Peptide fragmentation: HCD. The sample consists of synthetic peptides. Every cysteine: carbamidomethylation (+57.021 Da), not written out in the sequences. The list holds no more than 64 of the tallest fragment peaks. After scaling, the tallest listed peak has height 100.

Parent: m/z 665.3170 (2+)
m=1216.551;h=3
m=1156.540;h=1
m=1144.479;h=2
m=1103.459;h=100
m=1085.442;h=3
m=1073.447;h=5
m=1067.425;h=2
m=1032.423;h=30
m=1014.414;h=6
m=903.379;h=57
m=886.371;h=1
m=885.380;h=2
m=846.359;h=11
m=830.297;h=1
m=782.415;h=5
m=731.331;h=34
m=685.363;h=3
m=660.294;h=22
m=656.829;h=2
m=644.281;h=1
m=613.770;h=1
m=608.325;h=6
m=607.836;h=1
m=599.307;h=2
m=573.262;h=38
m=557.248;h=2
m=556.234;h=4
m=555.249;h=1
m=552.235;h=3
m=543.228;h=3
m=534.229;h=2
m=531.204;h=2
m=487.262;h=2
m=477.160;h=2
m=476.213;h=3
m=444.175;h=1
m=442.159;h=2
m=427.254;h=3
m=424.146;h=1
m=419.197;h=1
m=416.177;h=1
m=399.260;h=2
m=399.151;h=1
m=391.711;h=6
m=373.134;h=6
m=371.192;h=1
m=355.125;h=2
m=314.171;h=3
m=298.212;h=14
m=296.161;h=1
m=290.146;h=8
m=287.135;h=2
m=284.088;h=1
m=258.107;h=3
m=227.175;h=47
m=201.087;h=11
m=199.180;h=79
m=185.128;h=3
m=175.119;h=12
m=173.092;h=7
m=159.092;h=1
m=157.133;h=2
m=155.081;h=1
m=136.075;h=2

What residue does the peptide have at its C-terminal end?
Arginine, symbol R.

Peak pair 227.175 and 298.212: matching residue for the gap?
Subtraction gives 71.037, which matches the residue mass of alanine (A) (71.037).

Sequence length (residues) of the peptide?
A total of 13 residues.

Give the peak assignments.
y11 (1103.459) | a2 (199.180) | y9 (903.379) | b2 (227.175) | y5 (573.262) | y7 (731.331) | y10 (1032.423) | y6 (660.294) | b3 (298.212) | y1 (175.119) | y8 (846.359) | int. AE (201.087) | y2 (290.146) | int. AE-CO (173.092) | int. AEGD (373.134) | y10-H2O (1014.414) | y5-NH3 (556.234) | int. IA (185.128) | int. AEG (258.107) | y4 (476.213) | b4 (427.254) | int. IAE (314.171) | y11++ (552.235) | y12 (1216.551) | y11-H2O (1085.442) | y11-H2O++ (543.228) | a4 (399.260) | b6 (599.307) | int. IA-CO (157.133) | int. PGED (399.151) | int. IAEG (371.192) | int. IAE-H2O (296.161) | int. PG (155.081) | y5-H2O (555.249)

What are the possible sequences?
LIAEGDASPGEDR
Confidence: secure
Could also be: none

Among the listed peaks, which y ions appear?
y1, y2, y4, y5, y6, y7, y8, y9, y10, y11 and y12.

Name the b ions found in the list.
b2, b3, b4 and b6.